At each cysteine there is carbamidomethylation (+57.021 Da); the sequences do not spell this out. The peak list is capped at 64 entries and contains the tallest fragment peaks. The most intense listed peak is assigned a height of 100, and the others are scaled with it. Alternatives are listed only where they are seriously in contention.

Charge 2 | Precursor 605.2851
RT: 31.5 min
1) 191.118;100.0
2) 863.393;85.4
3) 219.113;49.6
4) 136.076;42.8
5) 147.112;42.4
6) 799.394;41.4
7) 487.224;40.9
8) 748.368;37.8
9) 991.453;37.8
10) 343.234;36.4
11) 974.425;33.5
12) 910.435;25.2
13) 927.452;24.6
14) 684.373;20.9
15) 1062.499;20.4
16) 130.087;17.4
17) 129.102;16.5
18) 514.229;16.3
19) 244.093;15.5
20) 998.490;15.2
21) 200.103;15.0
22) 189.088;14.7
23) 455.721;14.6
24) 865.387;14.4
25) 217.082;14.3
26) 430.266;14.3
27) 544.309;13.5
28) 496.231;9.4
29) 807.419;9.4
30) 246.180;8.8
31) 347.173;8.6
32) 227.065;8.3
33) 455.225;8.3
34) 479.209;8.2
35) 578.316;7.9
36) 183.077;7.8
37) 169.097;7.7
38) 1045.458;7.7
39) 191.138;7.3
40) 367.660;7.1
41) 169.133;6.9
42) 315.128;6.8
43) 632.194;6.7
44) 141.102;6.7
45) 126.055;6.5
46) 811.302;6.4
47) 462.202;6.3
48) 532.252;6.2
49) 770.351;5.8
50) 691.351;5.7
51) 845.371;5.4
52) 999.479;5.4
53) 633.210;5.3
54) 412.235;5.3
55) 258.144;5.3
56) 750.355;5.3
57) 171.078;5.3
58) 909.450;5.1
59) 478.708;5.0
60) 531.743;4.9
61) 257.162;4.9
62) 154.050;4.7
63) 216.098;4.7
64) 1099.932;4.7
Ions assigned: {"y_1 +K": 147.112, "y_2 +V": 246.180, "y_3 +P": 343.234, "y_4 +S": 430.266, "y_5 +N": 544.309, "y_6 +M(ox)": 691.351, "y_7 +G": 748.368, "y_8 +D": 863.393, "y_9 +Q": 991.453, "y_9^2+": 496.231, "y_10 +A": 1062.499, "y_10^2+": 531.743, "b_2 +FA": 219.113, "b_3 +Q": 347.173, "b_4 +D": 462.202, "y_1-H2O": 129.102, "y_1-NH3": 130.087, "y_7-CH4SO": 684.373, "y_8-CH4SO": 799.394, "y_8-H2O": 845.371, "y_9-CH4SO": 927.452, "y_9-NH3": 974.425, "y_9-H2O^2+": 487.224, "y_10-CH4SO": 998.490, "b_10-H2O": 1045.458, "a_2": 191.118, "internal-AQ": 200.103, "internal-QD-CO": 216.098, "internal-QD": 244.093, "internal-AQD": 315.128}
Call: FAQDGM(ox)NSPVK
How sure: high
Alternative assignments: nothing close
Elemental formula: C51H80N14O18S
Calculated monoisotopic mass: 1208.5496 Da
Precursor mass error: +5.0 ppm
Explained intensity: 70%
Source protein: SOD_CuZN7 (RvY_04934-1, A0A1D1UTE0)
Organism: Ramazzottius varieornatus
Residues the ladder does not order: none

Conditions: The study covers Ramazzottius varieornatus and Hypsibius exemplaris. Storage cells from 100 starved adults per replicate isolated in HBSS, filtered (35 µm), processed with iST kit (lysis, trypsin digestion); nanoLC C18 120 min gradient, Orbitrap Exploris 480 with FAIMS (CV -45/-60), DDA HCD. Experimental condition: material: storage cells; treatment: starved 48 h. Protease: trypsin. Spectra were acquired by HCD fragmentation; the instrument was Orbitrap Exploris 480.